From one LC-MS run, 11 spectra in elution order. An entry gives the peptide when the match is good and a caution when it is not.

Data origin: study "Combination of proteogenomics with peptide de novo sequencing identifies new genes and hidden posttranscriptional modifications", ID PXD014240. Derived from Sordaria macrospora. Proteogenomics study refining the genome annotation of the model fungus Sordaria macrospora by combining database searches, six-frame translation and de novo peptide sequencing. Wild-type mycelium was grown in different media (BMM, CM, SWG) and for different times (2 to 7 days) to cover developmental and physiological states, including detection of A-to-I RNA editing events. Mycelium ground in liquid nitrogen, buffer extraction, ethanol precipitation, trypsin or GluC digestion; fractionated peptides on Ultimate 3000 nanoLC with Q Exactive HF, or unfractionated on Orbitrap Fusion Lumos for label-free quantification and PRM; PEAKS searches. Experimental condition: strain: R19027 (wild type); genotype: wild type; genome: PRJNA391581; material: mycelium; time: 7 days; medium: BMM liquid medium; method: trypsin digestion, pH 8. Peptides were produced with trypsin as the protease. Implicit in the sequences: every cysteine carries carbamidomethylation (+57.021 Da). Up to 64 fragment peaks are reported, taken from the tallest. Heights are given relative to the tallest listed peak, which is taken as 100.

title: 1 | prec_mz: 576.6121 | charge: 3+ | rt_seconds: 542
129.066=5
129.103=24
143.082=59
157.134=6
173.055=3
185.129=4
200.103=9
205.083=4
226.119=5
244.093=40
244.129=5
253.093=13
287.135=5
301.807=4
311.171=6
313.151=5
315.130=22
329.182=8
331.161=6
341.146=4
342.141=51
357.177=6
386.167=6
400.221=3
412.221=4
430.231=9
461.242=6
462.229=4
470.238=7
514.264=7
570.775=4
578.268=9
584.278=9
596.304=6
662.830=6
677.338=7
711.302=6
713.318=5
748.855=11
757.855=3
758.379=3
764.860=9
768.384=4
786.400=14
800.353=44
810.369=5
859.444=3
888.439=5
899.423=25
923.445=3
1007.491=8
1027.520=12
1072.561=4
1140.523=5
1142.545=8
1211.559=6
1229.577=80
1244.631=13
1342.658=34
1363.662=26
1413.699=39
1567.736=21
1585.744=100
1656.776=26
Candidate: not identified

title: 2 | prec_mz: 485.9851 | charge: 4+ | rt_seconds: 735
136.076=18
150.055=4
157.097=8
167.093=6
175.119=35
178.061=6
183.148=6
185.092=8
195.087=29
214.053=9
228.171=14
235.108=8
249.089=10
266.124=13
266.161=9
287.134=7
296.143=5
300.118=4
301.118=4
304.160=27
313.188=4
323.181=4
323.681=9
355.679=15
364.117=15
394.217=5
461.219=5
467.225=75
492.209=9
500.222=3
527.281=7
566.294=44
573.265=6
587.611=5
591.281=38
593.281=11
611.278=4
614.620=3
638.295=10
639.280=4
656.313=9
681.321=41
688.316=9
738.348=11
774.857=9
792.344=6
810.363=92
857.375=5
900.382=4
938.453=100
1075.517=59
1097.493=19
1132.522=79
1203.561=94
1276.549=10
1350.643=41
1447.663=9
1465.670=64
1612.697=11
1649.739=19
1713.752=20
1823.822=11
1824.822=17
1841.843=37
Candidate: no confident match

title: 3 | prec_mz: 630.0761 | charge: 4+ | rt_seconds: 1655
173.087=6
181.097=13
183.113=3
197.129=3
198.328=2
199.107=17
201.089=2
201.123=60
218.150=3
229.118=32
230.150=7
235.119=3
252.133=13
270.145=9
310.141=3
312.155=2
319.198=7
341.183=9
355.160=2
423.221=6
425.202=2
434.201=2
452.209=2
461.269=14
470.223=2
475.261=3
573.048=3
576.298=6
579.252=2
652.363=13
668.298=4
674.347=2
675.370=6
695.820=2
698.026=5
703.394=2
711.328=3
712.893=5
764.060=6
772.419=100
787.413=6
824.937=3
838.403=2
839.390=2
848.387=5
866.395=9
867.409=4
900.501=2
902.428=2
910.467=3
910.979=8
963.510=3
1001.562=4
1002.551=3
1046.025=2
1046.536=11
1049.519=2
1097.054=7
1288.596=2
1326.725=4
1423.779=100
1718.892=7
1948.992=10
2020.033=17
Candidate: no peptide assigned

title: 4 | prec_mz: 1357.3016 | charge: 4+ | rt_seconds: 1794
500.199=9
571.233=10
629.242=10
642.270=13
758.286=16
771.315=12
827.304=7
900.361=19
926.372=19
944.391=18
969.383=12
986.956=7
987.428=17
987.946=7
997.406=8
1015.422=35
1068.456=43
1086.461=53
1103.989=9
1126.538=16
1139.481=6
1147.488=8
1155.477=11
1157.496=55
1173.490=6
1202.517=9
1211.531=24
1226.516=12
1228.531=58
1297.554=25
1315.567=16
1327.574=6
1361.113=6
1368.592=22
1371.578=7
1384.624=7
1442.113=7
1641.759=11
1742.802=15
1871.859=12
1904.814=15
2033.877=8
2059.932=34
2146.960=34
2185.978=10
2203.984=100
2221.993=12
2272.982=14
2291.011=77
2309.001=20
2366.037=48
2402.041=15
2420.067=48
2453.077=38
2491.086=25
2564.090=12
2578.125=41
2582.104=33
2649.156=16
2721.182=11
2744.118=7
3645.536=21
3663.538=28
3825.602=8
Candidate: unknown

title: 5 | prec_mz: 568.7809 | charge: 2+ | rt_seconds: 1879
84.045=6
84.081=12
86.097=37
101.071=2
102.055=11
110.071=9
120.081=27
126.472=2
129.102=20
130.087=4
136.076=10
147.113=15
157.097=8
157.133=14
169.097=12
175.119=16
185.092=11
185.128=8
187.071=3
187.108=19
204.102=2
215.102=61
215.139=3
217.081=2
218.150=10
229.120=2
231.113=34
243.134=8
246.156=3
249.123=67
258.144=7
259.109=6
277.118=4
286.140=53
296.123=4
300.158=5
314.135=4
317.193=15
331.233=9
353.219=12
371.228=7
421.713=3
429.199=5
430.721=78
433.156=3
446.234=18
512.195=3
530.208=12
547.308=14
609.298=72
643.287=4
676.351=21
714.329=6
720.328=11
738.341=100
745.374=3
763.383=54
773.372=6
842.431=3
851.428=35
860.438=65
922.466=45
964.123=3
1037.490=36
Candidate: EFPSESEIAK (strong)
Intensity explained: 42% | Backbone bonds with an ion: 7 of 9
Peak labels:
  147.113 y1 +K
  218.150 y2 +A
  331.233 y3 +I
  547.308 y5 +SE
  676.351 y6 +E
  763.383 y7 +S
  860.438 y8 +P
  430.721 y8(2+)
  277.118 b2 +EF
  129.102 y1-H2O
  130.087 y1-NH3
  745.374 y7-H2O
  842.431 y8-H2O
  421.713 y8-H2O(2+)
  259.109 b2-H2O
  102.055 a1
  249.123 a2
  296.123 internal-PSE-H2O
  314.135 internal-PSE
  433.156 internal-SESE
  530.208 internal-PSESE
  84.045 E-H2O immonium
  84.081 K-NH3 immonium
  86.097 L/I immonium
  120.081 F immonium

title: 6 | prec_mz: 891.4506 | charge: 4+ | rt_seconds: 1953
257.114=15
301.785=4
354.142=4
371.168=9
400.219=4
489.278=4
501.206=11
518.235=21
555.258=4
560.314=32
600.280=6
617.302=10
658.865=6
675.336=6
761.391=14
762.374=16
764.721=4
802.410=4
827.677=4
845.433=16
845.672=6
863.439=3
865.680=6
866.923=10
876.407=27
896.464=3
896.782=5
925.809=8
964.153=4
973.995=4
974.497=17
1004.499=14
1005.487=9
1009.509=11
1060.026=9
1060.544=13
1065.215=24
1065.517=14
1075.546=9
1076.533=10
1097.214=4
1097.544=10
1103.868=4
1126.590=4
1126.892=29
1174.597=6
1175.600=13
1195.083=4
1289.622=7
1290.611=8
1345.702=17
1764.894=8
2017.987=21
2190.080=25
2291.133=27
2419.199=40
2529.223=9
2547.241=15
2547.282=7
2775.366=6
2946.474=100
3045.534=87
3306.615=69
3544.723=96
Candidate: unknown

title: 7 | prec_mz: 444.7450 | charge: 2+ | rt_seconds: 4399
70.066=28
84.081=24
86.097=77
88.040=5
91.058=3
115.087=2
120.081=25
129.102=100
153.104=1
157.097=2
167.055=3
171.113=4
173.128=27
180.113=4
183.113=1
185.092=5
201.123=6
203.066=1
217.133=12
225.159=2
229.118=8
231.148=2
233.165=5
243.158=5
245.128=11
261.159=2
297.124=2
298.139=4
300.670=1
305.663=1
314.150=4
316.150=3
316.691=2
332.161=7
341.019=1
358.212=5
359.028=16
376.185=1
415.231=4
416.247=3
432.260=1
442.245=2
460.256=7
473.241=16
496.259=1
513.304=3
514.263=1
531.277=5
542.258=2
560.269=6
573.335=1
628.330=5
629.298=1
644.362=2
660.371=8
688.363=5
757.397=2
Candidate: no peptide assigned

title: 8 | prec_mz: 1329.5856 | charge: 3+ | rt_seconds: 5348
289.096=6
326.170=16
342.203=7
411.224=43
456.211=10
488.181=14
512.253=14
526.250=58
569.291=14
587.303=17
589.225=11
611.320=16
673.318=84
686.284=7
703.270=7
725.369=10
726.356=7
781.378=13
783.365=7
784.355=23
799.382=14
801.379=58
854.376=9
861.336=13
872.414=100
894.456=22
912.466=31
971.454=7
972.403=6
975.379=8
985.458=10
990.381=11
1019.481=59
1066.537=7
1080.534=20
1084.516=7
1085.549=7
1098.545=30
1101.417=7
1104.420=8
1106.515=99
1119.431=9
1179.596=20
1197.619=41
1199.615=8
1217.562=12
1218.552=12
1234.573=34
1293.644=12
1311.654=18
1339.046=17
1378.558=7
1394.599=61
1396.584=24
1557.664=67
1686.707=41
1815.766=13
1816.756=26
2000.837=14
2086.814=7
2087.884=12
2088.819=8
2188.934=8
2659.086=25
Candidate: unassigned

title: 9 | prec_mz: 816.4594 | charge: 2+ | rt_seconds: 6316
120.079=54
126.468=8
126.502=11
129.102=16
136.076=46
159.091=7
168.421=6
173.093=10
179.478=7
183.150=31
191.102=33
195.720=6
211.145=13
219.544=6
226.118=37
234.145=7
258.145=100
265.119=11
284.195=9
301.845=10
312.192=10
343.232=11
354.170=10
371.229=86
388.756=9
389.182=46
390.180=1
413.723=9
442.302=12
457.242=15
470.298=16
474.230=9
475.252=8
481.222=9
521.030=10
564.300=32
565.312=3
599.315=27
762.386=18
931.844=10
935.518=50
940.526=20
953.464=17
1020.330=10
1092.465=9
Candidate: no confident match

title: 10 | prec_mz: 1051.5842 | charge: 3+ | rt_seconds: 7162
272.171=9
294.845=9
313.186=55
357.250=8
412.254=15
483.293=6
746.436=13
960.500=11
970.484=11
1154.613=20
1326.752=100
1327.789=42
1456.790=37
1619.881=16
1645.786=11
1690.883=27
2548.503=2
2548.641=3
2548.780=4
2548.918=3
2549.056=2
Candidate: not identified

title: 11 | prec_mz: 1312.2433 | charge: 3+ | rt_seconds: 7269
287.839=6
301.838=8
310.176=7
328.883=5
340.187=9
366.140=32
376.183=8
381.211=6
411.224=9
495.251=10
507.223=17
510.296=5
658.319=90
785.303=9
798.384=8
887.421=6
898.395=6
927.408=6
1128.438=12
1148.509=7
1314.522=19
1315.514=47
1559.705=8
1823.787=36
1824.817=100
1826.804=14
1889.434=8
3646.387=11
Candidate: no peptide assigned